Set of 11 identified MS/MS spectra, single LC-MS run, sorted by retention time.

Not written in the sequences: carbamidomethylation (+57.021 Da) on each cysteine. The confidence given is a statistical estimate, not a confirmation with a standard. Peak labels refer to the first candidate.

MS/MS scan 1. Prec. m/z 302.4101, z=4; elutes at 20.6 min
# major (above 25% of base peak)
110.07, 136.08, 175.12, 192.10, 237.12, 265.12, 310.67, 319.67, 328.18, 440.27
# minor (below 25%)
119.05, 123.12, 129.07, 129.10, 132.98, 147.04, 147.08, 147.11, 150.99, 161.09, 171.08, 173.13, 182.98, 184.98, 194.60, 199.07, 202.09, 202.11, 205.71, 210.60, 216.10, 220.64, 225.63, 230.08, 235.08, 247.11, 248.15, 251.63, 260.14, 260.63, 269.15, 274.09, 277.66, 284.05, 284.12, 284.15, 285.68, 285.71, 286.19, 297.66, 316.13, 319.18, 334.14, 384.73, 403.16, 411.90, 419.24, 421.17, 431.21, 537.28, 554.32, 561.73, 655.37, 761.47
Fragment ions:
y1 +R 175.12
y3 +HK 440.27
y3++ 220.64
y4 +N 554.32
y4++ 277.66
y5 +T 655.37
y5++ 328.18
y6++ +L 384.73
b2 +YT 265.12
y2-NH3 286.19
y4-NH3 537.28
y4-NH3++ 269.15
y5-H2O++ 319.18
y5-NH3++ 319.67
y7-H2O++ 419.24
b2-H2O 247.11
b3-H2O 334.14
b4-H2O 421.17
a2 237.12
int(TN) 216.10
imm(H) 110.07
imm(Y) 136.08
Ranked matches: {"YTSSLTNHKR": "99%"}

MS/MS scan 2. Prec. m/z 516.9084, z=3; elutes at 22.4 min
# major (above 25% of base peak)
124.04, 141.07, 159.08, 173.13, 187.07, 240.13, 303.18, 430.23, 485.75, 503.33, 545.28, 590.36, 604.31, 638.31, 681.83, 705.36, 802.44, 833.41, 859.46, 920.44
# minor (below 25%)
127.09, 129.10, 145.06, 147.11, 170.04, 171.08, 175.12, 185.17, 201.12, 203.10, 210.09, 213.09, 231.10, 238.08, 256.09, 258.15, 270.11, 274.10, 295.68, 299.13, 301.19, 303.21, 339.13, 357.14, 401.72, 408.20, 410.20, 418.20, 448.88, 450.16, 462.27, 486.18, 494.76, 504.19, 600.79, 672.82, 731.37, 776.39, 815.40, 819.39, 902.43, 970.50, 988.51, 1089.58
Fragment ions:
y1 +K 147.11
y2 +R 303.21
y4 +SL 503.33
y5 +S 590.36
y5++ 295.68
y7 +PD 802.44
y7++ 401.72
y8 +G 859.46
y8++ 430.23
y9 +E 988.51
y9++ 494.76
y10++ +T 545.28
y12++ +GE 638.31
y13++ +S 681.83
b2 +GE 187.07
b3 +S 274.10
y1-H2O 129.10
y9-H2O 970.50
y9-H2O++ 485.75
y11-H2O++ 600.79
y13-H2O++ 672.82
b3-H2O 256.09
a2 159.08
int(SG) 145.06
int(SL-CO) 173.13
int(SL) 201.12
int(ET-CO) 203.10
int(PD) 213.09
int(ET) 231.10
int(GPD) 270.11
int(GPDS) 357.14
Ranked matches: {"GESGETEGPDSSLRK": "99%"}

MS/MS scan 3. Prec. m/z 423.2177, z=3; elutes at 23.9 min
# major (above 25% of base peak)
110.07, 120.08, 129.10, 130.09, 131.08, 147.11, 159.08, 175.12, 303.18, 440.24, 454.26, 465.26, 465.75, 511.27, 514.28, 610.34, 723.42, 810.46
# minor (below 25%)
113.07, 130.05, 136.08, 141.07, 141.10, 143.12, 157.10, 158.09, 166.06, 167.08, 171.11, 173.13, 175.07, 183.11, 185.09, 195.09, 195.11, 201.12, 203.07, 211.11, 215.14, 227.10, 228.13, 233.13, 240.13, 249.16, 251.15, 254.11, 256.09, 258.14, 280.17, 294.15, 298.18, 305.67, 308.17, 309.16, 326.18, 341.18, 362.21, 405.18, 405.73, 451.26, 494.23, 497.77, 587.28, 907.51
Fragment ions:
y1 +R 175.12
y2 +Q 303.18
y3 +H 440.24
y4 +A 511.27
y5 +V 610.34
y5++ 305.67
y6 +L 723.42
y6++ 362.21
y7 +S 810.46
y7++ 405.73
y8 +P 907.51
y8++ 454.26
y9++ +S 497.77
b2 +AS 159.08
y1-NH3 158.09
b2-H2O 141.07
b3-H2O 256.09
a2 131.08
int(VA-CO) 143.12
int(SP-CO) 157.10
int(SP-H2O) 167.08
int(VA) 171.11
int(SL-CO) 173.13
int(SD-CO) 175.07
int(SL-H2O) 183.11
int(SP) 185.09
int(SL) 201.12
int(SD) 203.07
int(PSL-H2O) 280.17
int(PSL) 298.18
int(VAH) 308.17
imm(H) 110.07
Ranked matches: {"ASDSPSLVAHQR": "99%"}

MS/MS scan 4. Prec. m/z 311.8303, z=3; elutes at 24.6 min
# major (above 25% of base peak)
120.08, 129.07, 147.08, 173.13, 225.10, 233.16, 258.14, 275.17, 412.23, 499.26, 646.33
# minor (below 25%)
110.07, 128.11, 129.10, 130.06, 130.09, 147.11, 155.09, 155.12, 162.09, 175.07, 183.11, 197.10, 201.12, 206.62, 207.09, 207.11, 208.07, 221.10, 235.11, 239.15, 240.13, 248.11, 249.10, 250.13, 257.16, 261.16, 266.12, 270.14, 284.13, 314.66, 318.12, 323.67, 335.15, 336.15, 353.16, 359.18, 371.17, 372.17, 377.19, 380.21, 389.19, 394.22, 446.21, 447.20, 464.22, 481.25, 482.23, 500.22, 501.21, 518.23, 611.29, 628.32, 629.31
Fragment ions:
y1 +K 147.11
y2 +Q 275.17
y3 +H 412.23
y3++ 206.62
y4 +S 499.26
y4++ 250.13
y5 +F 646.33
y5++ 323.67
y6++ +L 380.21
b2 +SS 175.07
y1-H2O 129.10
y1-NH3 130.09
y2-H2O 257.16
y2-NH3 258.14
y3-H2O 394.22
y4-H2O 481.25
y4-NH3 482.23
y5-H2O 628.32
y5-H2O++ 314.66
b3-H2O 270.14
a2 147.08
int(SL-CO) 173.13
int(SL-H2O) 183.11
int(SH-CO) 197.10
int(SL) 201.12
int(SH-H2O) 207.09
int(FS-CO) 207.11
int(SH) 225.10
int(LF-CO) 233.16
int(FS) 235.11
int(LF) 261.16
int(HQ) 266.12
int(SHQ-H2O) 335.15
int(SHQ) 353.16
int(FSH) 372.17
int(FSHQ) 500.22
imm(H) 110.07
imm(F) 120.08
Ranked matches: {"SSLFSHQK": "99%"}

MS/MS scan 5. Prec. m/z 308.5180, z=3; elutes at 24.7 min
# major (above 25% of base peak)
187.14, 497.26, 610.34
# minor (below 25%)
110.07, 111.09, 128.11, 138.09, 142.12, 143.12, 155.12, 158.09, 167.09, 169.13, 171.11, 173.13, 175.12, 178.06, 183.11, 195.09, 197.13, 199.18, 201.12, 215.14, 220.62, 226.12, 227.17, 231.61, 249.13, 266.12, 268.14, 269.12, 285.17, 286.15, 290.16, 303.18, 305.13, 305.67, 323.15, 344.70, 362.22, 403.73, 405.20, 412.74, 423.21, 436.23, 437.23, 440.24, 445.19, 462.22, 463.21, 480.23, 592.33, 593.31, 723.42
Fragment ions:
y1 +R 175.12
y2 +Q 303.18
y3 +H 440.24
y3++ 220.62
y4 +G 497.26
y4++ 249.13
y5 +I 610.34
y5++ 305.67
y6 +L 723.42
y6++ 362.22
y7++ +T 412.74
b2 +VT 201.12
y1-NH3 158.09
y2-H2O 285.17
y2-NH3 286.15
y3-NH3 423.21
y4-NH3 480.23
y5-NH3 593.31
y7-H2O++ 403.73
b2-H2O 183.11
a2 173.13
int(IG-CO) 143.12
int(GH-CO) 167.09
int(IG) 171.11
int(TL-CO) 187.14
int(GH) 195.09
int(TL-H2O) 197.13
int(LI-CO) 199.18
int(TL) 215.14
int(LI) 227.17
int(HQ) 266.12
int(GHQ) 323.15
int(IGHQ) 436.23
imm(H) 110.07
Ranked matches: {"VTLIGHQR": "99%"}

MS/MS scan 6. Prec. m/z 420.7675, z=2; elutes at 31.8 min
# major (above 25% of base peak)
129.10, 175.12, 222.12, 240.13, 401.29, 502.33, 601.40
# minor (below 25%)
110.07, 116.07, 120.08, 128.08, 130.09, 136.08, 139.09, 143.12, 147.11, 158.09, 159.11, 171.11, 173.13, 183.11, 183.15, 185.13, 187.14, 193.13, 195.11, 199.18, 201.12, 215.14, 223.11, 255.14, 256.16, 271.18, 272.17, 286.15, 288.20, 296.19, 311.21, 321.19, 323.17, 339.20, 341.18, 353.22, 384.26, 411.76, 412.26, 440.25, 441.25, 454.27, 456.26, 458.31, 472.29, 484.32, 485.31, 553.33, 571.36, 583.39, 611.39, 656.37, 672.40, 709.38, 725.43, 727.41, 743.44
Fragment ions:
y1 +R 175.12
y2 +I 288.20
y3 +L 401.29
y4 +T 502.33
y5 +V 601.40
b2 +(-17.03)-QK 240.13
b3 +V 339.20
b4 +T 440.25
b5 +L 553.33
y1-NH3 158.09
y2-NH3 271.18
y3-NH3 384.26
y4-H2O 484.32
y4-NH3 485.31
y5-H2O 583.39
b2-H2O 222.12
b2-NH3 223.11
b3-H2O 321.19
a3 311.21
precursor-H2O++ 411.76
precursor-NH3++ 412.26
int(VT-CO) 173.13
int(VT-H2O) 183.11
int(TL-CO) 187.14
int(VT) 201.12
int(TL) 215.14
Ranked matches: {"(-17.03)-QKVTLIR": "99%"}

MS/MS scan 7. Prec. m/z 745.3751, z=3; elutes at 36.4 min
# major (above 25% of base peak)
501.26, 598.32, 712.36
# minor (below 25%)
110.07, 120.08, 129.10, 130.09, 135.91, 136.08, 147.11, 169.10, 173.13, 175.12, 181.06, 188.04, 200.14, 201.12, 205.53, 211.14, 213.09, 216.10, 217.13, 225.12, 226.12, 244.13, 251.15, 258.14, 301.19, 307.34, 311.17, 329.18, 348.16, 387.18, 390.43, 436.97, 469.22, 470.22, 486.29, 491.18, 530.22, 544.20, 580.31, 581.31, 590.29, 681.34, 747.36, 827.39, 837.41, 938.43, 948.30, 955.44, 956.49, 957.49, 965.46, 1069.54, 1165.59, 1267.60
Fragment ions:
y1 +K 147.11
y4 +PQE 501.26
y5 +P 598.32
y6 +N 712.36
y7 +D 827.39
y8 +Q 955.44
b2 +LS 201.12
b3 +Q 329.18
b7 837.41
b10 +LSQ 1165.59
y1-H2O 129.10
y1-NH3 130.09
y2-H2O 258.14
y3-NH3 387.18
y5-H2O 580.31
y8-NH3 938.43
y8-H2O++ 469.22
y10-NH3++ 590.29
b3-H2O 311.17
a2 173.13
a3 301.19
int(SQ) 216.10
int(PQ) 226.12
int(HL) 251.15
imm(H) 110.07
Ranked matches: {"LSQLEEHLSQLQDNPPQEK picked at isotope +1": "90%"}

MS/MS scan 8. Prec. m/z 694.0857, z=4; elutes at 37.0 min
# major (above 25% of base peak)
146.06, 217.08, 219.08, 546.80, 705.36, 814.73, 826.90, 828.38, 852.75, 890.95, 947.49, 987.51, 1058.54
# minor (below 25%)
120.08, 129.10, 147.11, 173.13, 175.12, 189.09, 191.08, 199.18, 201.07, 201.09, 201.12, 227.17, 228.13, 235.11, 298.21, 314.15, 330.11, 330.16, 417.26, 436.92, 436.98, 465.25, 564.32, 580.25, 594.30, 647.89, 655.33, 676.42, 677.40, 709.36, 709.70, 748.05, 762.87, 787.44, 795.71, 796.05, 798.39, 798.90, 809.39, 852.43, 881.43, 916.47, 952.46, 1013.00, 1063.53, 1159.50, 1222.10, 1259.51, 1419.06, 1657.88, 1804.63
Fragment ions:
y1 +R 175.12
y10++ 546.80
y13++ +TSE 705.36
y14++ +D 762.87
y15++ +A 798.39
y16++ +G 826.90
y17++ +K 890.95
y17+++ 594.30
y18++ +L 947.49
y19++ +M 1013.00
y20++ +T 1063.53
y20+++ 709.36
y23+++ +GSD 795.71
y24+++ +G 814.73
y25+++ +L 852.43
y26+++ +S 881.43
b2 +MS 219.08
b2-H2O 201.07
b3-H2O 314.15
a2 191.08
int(SL-CO) 173.13
int(TS) 189.09
int(SL) 201.12
int(DT) 217.08
int(LGG) 228.13
y20+++ iso1 709.70
y23+++ iso1 796.05
Ranked matches: {"MSLGGSDTMLKGADTSESGAVIRGNYR": "99%"}

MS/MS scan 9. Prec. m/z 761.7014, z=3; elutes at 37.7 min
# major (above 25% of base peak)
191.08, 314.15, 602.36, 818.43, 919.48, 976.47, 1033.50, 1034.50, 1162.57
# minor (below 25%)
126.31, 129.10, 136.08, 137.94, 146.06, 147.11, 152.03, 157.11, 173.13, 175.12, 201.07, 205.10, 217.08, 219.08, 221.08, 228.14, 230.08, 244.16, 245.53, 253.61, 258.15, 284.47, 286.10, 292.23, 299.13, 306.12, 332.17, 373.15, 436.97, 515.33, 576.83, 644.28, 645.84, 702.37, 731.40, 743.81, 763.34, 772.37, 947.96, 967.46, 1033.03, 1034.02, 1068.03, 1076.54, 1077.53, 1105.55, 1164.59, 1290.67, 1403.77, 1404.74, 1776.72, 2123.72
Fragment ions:
y1 +R 175.12
y5 515.33
y6 +S 602.36
y7 +E 731.40
y8 +S 818.43
y9 +T 919.48
y10 +D 1034.50
y11 +A 1105.55
y12 +G 1162.57
y13 +K 1290.67
y13++ 645.84
y14 +L 1403.77
y14++ 702.37
y19++ 947.96
y20++ +G 976.47
y21++ +L 1033.03
y22++ +S 1076.54
b2 +MS 219.08
b3 +L 332.17
y1-H2O 157.11
y20-H2O++ 967.46
y22-NH3++ 1068.03
b2-H2O 201.07
b3-H2O 314.15
a2 191.08
int(DT) 217.08
int(LGG) 228.14
int(SLG) 258.15
Ranked matches: {"MSLGGSDTMLKGADTSESGAVIR": "99%"}

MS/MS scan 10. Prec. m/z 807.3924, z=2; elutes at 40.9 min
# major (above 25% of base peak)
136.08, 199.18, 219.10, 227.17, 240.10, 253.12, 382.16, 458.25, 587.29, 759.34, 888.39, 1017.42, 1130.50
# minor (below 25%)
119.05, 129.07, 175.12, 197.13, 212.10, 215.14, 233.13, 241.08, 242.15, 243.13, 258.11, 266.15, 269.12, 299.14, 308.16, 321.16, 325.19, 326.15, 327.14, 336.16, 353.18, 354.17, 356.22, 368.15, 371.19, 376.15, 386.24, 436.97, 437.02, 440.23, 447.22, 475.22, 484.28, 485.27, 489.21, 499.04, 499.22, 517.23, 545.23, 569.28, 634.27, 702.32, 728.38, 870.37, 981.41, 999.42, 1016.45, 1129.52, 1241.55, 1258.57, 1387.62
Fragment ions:
y1 +R 175.12
y3 +PW 458.25
y4 +E 587.29
y5 +D 702.32
y6 +G 759.34
y7 +Q(+0.98) 888.39
y8 +E 1017.42
y9 +L 1130.50
y10 +Q 1258.57
y11 +E 1387.62
b2 +LI 227.17
b3 +E 356.22
b4 +Q 484.28
y4-H2O 569.28
y7-H2O 870.37
y8-H2O 999.42
y10-NH3 1241.55
a2 199.18
int(IE-CO) 215.14
int(EQ-H2O) 240.10
int(QL) 242.15
int(IE) 243.13
int(EQ) 258.11
int(IEQ-H2O) 353.18
int(IEQ) 371.19
Ranked matches: {"LIEQLEQ(+0.98)GDEPWR": "99%"}

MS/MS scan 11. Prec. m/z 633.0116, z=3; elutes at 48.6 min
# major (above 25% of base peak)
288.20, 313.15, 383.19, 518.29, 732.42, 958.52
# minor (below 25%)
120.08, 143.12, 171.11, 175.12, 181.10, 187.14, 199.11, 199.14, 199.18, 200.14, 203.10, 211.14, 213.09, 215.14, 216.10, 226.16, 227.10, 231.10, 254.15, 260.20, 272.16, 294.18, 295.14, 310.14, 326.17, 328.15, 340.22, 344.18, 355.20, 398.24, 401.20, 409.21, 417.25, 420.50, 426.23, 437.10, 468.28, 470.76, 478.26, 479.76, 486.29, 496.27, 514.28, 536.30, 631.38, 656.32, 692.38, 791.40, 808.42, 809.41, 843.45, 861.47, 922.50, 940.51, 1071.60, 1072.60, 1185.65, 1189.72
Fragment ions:
y1 +R 175.12
y2 +I 288.20
y3 +E 417.25
y4 +T 518.29
y5 +I 631.38
y6 +T 732.42
y7 +E 861.47
y8 +P 958.52
y8++ 479.76
y9 +L 1071.60
y9++ 536.30
y10 +N 1185.65
y12++ +PT 692.38
b2 +GL 171.11
b3 +T 272.16
b4 +E 401.20
b5 +I 514.28
y7-H2O 843.45
y8-H2O 940.51
y8-H2O++ 470.76
b3-H2O 254.15
b4-H2O 383.19
b5-H2O 496.27
b8-H2O 808.42
b8-NH3 809.41
b9-NH3 922.50
a2 143.12
a5 486.29
int(PT-H2O) 181.10
int(LT-CO) 187.14
int(PT) 199.11
int(TE-CO) 203.10
int(IP) 211.14
int(TE-H2O) 213.09
int(LT) 215.14
int(TN) 216.10
int(PE) 227.10
int(TE) 231.10
int(PTN-H2O) 295.14
int(PET-H2O) 310.14
int(PTN) 313.15
int(LTE-H2O) 326.17
int(PET) 328.15
int(LTE) 344.18
int(IPTN) 426.23
Ranked matches: {"GLTEIPTNLPETITEIR": "99%"}

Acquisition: The biological material was derived from Homo sapiens. Proteolysis was carried out with trypsin. Ion dissociation was performed by HCD.